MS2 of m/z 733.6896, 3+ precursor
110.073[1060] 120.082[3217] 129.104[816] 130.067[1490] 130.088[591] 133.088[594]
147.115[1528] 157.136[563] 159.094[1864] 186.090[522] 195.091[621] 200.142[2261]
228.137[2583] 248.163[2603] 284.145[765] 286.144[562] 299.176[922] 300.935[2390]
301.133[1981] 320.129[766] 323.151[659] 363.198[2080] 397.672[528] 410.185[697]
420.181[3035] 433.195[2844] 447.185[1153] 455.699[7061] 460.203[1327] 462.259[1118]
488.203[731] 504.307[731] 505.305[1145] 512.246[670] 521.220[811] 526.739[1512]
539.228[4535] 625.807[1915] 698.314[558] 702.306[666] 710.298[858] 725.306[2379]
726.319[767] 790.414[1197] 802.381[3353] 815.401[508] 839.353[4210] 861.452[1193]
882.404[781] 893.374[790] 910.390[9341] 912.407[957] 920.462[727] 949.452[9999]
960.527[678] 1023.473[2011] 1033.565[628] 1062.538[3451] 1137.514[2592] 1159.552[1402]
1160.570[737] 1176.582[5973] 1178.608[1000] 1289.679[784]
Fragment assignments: 949.452 y8, 910.390 b8, 455.699 b8++, 1176.582 y10, 539.228 b5, 839.353 b7, 1062.538 y9, 802.381 y7, 120.082 imm(F), 420.181 b7++, 248.163 y2, 1137.514 b10, 228.137 internal LN, 725.306 b6, 200.142 internal LN-CO, 1023.473 b9, 301.133 internal WN, 625.807 b11++, 159.094 imm(W), 147.115 y1, 1159.552 y10-NH3, 447.185 b8-NH3++, 462.259 y4, 110.073 imm(H), 299.176 internal NAL, 129.104 y1-H2O, 521.220 b5-H2O, 1289.679 y11, 410.185 b4, 512.246 b9++, 323.151 b3, 195.091 b2, 130.088 y1-NH3, 186.090 internal GQ
Assignment: HGQSEWNALNLFN(-17.03)GWVDTK
Match probability: 70%

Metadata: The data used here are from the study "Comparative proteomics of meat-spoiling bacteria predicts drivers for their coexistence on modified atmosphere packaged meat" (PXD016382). Conditions of this sample: material: bacterial cells; medium: meat simulation medium; time: exponential growth phase. Enzyme used for proteolysis: trypsin. Run on Q Exactive HF-X, fragmented with HCD.